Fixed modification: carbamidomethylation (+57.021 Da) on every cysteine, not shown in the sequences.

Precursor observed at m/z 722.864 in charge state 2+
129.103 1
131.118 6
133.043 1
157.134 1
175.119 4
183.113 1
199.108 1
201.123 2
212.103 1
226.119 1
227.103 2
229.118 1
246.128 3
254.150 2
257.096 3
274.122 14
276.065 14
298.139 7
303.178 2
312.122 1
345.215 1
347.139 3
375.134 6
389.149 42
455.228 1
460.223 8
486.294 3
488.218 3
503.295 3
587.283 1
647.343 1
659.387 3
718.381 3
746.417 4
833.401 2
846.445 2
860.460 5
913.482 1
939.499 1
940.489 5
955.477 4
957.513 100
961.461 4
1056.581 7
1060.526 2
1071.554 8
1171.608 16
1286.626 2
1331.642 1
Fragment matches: 957.513 is y(9), 389.149 is b(3), 1171.608 is y(11), 274.122 is b(2), 276.065 is internal CD, 460.223 is a(4), 1056.581 is y(10), 375.134 is internal CDV, 940.489 is y(9)-NH3, 860.460 is y(8), 746.417 is y(7), 175.119 is y(1), 503.295 is y(4), 659.387 is y(6), 488.218 is b(4), 246.128 is a(2), 201.123 is internal VT, 303.178 is y(2), 1331.642 is y(12), 455.228 is internal PNSGV, 212.103 is internal PN, 133.043 is Imm-C(cam), 939.499 is y(9)-H2O, 183.113 is internal VT-H2O
First choice: ICDVPNSGVTVQR
Match probability: 99%
Mods: only the fixed ones; Elemental formula: C59H101N19O21S; Explained intensity: 79%; Bonds covered: 10 of 12; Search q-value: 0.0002; Protein match: Inositol-3-phosphate synthase (ino1, A0ABY3Z214); Taxon: Streptomyces rimosus; Measured neutral mass: 1443.713 Da

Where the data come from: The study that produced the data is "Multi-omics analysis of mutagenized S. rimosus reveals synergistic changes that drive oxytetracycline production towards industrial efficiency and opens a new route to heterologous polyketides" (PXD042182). This one is from Streptomyces rimosus subsp. rimosus. Conditions of this sample: material: cells. The proteins had been digested by trypsin. MS used: Q Exactive HF. Where isotope peaks gave a fragment's charge, it was converted to its singly charged m/z.